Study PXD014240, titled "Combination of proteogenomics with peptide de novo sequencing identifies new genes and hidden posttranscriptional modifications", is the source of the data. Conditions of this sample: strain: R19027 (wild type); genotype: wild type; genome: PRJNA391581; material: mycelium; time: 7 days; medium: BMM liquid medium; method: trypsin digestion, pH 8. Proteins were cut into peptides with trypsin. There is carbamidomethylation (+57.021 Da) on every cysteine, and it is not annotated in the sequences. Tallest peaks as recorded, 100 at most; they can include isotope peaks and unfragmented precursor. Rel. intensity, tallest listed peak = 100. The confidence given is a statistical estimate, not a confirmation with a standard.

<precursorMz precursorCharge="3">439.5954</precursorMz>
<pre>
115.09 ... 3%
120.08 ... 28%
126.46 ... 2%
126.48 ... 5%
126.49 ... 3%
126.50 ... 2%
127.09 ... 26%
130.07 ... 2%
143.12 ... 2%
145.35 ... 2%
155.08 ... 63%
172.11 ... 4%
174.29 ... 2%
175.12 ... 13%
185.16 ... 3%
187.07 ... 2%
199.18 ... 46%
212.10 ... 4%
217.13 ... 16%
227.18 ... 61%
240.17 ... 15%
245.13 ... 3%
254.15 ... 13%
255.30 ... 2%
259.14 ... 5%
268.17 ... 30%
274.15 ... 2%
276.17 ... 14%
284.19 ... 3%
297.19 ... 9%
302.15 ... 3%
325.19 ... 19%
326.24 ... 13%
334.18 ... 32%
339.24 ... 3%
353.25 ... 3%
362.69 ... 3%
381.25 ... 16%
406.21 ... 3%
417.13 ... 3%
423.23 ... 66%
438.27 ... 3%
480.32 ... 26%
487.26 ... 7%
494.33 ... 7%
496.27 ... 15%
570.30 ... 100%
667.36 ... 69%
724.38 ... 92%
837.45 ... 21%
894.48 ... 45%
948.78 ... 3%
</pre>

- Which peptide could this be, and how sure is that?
  LLVPGIGPFFTR
Posterior probability: 99%

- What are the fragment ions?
    175.12 y1
  276.17 y2
  423.23 y3
  570.30 y4
  667.36 y5
  334.18 y5++
  724.38 y6
  362.69 y6++
  837.45 y7
  894.48 y8
  496.27 y9++
  227.18 b2
  326.24 b3
  480.32 b5
  259.14 y2-NH3
  406.21 y3-NH3
  487.26 y9-H2O++
  199.18 a2
  127.09 internal PG-CO
  155.08 internal PG
  217.13 internal PF-CO
  245.13 internal PF
  254.15 internal VPG
  268.17 internal PGI
  302.15 internal GPF
  325.19 internal PGIG
  120.08 Imm-F

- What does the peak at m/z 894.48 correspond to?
  The annotation at m/z 894.48 is y8, which stands for the last 8 residues (GIGPFFTR), charge 1+.

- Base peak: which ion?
  The peak at m/z 570.30 is y4: the last 4 residues (FFTR), charge 1+.